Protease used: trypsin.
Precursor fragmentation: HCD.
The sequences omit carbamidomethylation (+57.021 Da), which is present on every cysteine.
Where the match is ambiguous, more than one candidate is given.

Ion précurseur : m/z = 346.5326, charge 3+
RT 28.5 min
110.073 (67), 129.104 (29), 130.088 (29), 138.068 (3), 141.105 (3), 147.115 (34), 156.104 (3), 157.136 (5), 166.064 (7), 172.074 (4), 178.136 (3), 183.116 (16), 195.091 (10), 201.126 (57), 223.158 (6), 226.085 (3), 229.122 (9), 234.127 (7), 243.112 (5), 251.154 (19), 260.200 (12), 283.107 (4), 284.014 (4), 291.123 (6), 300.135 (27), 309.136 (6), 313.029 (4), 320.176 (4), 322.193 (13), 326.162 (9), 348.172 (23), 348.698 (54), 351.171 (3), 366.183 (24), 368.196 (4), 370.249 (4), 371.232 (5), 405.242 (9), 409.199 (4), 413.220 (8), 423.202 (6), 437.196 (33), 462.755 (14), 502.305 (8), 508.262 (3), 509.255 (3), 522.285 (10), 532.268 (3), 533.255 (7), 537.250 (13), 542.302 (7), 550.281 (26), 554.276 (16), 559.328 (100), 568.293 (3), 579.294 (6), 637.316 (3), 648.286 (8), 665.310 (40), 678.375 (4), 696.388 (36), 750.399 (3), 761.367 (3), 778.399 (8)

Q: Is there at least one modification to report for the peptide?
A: No modification to report.

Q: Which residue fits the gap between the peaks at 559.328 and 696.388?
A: Measured gap 137.060 versus residue mass 137.059: a match to histidine (H).

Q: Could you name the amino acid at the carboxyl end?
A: It is lysine (K).

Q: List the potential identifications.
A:
1) LDLHGNQIK | 0.99

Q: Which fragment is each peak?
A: [(110.073, "imm. H"), (129.104, "y1-18"), (130.088, "y1-17"), (147.115, "y1"), (172.074, "int GN"), (195.091, "int HG"), (201.126, "a2"), (223.158, "int LH-28"), (229.122, "b2"), (243.112, "int NQ"), (251.154, "int LH"), (260.200, "y2"), (300.135, "int GNQ"), (309.136, "int HGN"), (348.698, "y6(2+)"), (366.183, "int DLH"), (370.249, "y3-18"), (371.232, "y3-17"), (405.242, "y7(2+)"), (413.220, "int GNQI"), (423.202, "int DLHG"), (437.196, "int HGNQ"), (462.755, "y8(2+)"), (502.305, "y4"), (542.302, "y5-17"), (559.328, "y5"), (696.388, "y6"), (750.399, "a7"), (761.367, "b7-17"), (778.399, "b7")]